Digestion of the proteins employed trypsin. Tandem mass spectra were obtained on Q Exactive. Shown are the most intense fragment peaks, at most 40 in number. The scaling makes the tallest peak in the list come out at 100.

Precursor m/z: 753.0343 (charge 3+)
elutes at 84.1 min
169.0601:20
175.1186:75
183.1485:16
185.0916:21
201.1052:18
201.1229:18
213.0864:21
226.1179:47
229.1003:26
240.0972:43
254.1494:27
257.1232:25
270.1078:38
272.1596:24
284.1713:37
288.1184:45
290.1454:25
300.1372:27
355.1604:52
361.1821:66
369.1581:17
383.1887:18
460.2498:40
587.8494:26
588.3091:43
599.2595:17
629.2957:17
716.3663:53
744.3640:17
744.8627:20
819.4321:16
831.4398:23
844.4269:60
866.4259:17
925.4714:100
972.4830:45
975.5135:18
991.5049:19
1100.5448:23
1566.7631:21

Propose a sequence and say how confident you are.
EGTLPMASLEQQQQQQVADR
Conf.: very strong
Close rivals: none found

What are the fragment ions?
175.1186: y1, 361.1821: y3, 844.4269: y7, 716.3663: y6, 288.1184: b3, 972.4830: y8, 588.3091: y5, 460.2498: y4, 270.1078: b3-H2O, 300.1372: int. PMA, 254.1494: int. GTL-H2O, 229.1003: int. PM, 257.1232: int. QQ, 290.1454: y2, 272.1596: int. GTL, 1100.5448: y9, 169.0601: b2-H2O, 383.1887: b4-H2O, 201.1052: int. PM-CO, 201.1229: int. SL, 629.2957: b6

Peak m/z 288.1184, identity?
The peak at m/z 288.1184 is b3: the first 3 residues (EGT), charge 1+.